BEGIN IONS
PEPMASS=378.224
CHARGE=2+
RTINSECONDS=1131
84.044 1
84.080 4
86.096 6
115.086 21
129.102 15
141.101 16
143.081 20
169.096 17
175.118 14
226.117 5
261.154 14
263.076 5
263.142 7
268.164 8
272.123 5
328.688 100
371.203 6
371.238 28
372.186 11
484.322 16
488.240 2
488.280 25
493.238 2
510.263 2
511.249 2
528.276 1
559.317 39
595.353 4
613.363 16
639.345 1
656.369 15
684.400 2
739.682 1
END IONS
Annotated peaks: 175.118 -> y1 | 371.238 -> y3 | 484.322 -> y4 | 613.363 -> y5 | 684.400 -> y6 | 143.081 -> b2 | 272.123 -> b3 | 595.353 -> y5-H2O | 115.086 -> a2 | 84.044 -> E-H2O immonium | 86.096 -> L/I immonium
Peptide candidates: {"AAELPVR": "confident, 98%"}
Molecular formula: C33H58N10O10; Theoretical neutral mass: 754.4337 Da; Explained intensity: 31%; Backbone bonds with an ion: 5 of 6; Source protein: Hydrolase (MSMEG_6112, A0R595); Position in protein: 49-55; Taxon: Mycolicibacterium smegmatis

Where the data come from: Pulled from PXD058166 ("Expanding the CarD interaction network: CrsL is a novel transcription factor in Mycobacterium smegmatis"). Sample origin: Mycolicibacterium smegmatis. Anti-FLAG M2 resin immunoprecipitation from lysates, elution with 3x FLAG peptide, tryptic digestion; nanoLC on Acclaim PepMap100 50 cm column coupled to Orbitrap Fusion Lumos, label-free. The sample: material: cells; genotype: CarD-FLAG; treatment: anhydrotetracycline induction; dose: 1 ng/mL anhydrotetracycline; time: stationary phase (24 h); medium: Middlebrook 7H9 with 0.2% glycerol and 0.05% Tween 80; extract: anti-FLAG immunoprecipitation eluate. Digestion enzyme: trypsin. Instrument used: Orbitrap Fusion Lumos. Fragmentation used: HCD.